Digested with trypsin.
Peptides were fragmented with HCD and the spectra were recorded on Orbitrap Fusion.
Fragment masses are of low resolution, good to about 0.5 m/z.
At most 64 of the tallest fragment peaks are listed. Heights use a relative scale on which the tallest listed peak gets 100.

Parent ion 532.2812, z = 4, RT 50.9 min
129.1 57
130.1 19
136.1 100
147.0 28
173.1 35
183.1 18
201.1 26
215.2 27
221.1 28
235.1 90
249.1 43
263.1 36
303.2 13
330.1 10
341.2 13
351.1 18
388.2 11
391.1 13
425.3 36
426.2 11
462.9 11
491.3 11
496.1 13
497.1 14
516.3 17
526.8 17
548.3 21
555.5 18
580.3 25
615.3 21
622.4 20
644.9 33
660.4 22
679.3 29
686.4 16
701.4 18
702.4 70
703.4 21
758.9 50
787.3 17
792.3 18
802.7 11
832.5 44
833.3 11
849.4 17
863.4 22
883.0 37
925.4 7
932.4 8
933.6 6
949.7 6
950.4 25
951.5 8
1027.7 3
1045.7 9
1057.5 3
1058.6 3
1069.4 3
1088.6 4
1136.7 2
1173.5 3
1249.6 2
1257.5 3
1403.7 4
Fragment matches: 147.0 (y1 +K), 388.2 (y4 +AGI), 516.3 (y5 +K), 615.3 (y6 +V), 686.4 (y7 +A), 1045.7 (y10 +DED), 1173.5 (y11 +K), 644.9 (y12²⁺ +D), 1403.7 (y13 +N(deam)), 702.4 (y13²⁺), 758.9 (y14²⁺ +L), 832.5 (y15²⁺ +F), 555.5 (y15³⁺), 883.0 (y16²⁺ +T), 932.4 (y17²⁺ +V), 263.1 (b2 +VY), 580.3 (b15³⁺), 129.1 (y1-H2O), 235.1 (a2), 136.1 (immonium Y)
Assignment: VYVTFLN(deam)DKDEDAVKAGIK (high, 98%)
Mods: deamidation on N7
Monoisotopic mass: 2125.0943 Da
Explained intensity: 50%
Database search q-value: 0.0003
Precursor neutral mass: 2125.096 Da
Residues whose order the peaks leave open: V1-Y2, D10-D12, A16-I18